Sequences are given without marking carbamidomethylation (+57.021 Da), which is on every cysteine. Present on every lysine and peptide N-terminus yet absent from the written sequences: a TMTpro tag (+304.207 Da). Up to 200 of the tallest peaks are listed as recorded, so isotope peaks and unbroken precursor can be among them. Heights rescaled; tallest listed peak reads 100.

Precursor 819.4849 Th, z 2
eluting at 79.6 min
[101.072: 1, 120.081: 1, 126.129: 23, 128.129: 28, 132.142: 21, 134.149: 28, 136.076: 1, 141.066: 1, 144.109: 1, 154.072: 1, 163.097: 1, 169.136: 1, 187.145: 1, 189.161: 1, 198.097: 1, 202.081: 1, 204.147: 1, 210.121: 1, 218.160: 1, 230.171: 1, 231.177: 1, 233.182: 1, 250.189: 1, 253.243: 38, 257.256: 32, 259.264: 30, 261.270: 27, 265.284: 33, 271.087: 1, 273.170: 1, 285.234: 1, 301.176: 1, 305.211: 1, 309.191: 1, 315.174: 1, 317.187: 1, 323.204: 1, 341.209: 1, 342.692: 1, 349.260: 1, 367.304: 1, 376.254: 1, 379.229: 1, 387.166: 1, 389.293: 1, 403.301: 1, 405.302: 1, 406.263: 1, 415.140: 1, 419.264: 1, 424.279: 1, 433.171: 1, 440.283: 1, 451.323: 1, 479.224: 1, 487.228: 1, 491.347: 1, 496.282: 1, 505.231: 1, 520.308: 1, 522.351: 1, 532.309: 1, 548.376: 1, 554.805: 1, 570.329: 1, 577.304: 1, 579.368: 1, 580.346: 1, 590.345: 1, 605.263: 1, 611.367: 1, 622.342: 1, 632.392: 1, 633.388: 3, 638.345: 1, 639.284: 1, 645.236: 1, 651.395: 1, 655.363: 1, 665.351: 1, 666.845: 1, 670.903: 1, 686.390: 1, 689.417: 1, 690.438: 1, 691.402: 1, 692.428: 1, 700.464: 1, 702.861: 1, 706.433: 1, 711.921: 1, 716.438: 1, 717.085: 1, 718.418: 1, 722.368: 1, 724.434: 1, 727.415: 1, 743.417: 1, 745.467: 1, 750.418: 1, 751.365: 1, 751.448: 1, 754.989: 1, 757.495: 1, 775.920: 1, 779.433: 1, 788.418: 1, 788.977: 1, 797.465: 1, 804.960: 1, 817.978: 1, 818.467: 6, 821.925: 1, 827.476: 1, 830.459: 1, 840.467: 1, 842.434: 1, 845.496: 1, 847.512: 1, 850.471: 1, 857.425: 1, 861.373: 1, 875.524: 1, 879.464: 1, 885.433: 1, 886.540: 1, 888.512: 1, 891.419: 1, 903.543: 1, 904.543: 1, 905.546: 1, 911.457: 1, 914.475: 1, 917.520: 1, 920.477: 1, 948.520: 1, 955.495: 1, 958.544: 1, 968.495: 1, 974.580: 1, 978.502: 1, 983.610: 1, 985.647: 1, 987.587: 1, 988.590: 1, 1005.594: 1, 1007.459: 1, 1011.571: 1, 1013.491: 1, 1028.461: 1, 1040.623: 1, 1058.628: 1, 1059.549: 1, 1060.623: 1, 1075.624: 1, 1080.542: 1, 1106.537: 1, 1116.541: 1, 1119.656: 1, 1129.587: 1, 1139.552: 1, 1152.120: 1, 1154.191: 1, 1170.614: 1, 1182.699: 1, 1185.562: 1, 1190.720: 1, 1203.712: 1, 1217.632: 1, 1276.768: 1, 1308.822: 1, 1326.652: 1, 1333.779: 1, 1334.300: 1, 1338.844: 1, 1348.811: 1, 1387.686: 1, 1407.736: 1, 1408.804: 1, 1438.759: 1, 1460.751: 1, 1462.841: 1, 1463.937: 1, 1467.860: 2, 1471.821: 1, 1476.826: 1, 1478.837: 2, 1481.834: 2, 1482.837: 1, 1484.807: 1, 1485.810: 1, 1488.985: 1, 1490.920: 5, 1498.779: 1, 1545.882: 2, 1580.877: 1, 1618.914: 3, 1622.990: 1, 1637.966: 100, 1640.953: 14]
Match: GSAITGPVAKE (fairly confident)
PTMs: only the fixed ones
Formula: C60[13C]14H126N14[15N]4O22
Theoretical neutral mass: 1636.9645 Da
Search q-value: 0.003
Neutral mass: 1636.955 Da
Stretches of unproven order: S2-A3
Ions assigned: 1637.966 = precursor, 128.129 = tag reporter, 134.149 = tag reporter, 126.129 = tag reporter, 132.142 = tag reporter, 1490.920 = b10, 633.388 = b4, 520.308 = b3, 1005.594 = y7, 651.395 = y3, 847.512 = y5, 904.543 = y6, 716.438 = b5-H2O, 888.512 = b7, 905.546 = y6 iso1, 987.587 = b8, 1040.623 = b9-H2O, 1276.768 = y10, 988.590 = b8 iso1, 886.540 = y6-H2O, 1058.628 = b9

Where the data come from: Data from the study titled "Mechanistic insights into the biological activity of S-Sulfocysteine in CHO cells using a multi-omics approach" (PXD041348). Organism: Cricetulus griseus. Recorded for this sample: run type: fraction series; strain: CHO-K1 GS; material: cells; extract: tryptic peptides, high pH reversed-phase fraction; fraction: fraction 3. Digested with trypsin. MS used: timsTOF Pro.